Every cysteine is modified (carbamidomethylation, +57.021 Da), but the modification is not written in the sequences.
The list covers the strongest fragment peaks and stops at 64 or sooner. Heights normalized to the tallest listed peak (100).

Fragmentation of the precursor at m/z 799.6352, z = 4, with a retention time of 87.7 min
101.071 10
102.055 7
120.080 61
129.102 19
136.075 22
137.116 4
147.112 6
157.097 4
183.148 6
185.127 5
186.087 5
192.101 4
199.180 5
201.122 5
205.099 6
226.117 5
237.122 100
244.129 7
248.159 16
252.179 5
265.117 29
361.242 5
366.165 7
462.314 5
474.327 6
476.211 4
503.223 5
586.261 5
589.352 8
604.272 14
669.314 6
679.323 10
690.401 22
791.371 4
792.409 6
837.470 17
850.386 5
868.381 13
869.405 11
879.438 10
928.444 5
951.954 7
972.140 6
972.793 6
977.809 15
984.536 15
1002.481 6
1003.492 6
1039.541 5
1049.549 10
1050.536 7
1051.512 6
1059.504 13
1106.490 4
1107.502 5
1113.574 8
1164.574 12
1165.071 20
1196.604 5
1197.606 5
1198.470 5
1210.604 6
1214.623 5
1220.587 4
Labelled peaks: y1 (147.11); y2 (248.16); y3 (361.24); y4 (474.33); y5 (589.35); y6 (690.40); y7 (837.47); y8 (984.54); y9 (1113.57); y10 (1214.62); y16(2+) (951.95); y17(2+) (1002.48); y18(2+) (1059.50); y20(2+) (1164.57); y25(3+) (977.81); b2 (265.12); b3 (366.17); b7 (868.38); b19(2+) (1106.49); y1-H2O (129.10); y10-H2O (1196.60); y10-NH3 (1197.61); a2 (237.12); internal QP (226.12); internal DK (244.13); internal MDKQ (503.22); imm(Q) (101.07); imm(E) (102.06); imm(F) (120.08); imm(Y) (136.08); y20(2+) 13C (1165.07)
Best candidate: TYTMDKQPLNTGEQKDMTEFFTDLITK
Confidence in the match: very high, 99%
Modifications: none | Chemical formula: C140H219N33O48S2 | Explained intensity: 70% | Protein match: Ubiquitin carboxyl-terminal hydrolase 34 (USP34, Q70CQ2) | Position in protein: 1963-1989 | Species: Homo sapiens | Order not fixed by the main ion series: T1-Y2, M4-Q7, P8-L9, G12-M17

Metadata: Sample species: Homo sapiens. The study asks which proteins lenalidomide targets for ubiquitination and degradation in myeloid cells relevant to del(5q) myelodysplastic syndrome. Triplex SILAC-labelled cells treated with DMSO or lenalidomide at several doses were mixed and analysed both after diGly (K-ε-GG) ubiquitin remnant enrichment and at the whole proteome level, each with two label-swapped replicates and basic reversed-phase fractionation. Sample conditions: extract: whole proteome; method: triplex SILAC (light/medium/heavy), basic reversed-phase fractionation, Q Exactive; silac mix: light lenalidomide 1 uM, medium lenalidomide 10 uM, heavy DMSO; fraction: 20. Proteolysis: trypsin. MS2 fragmentation method: HCD.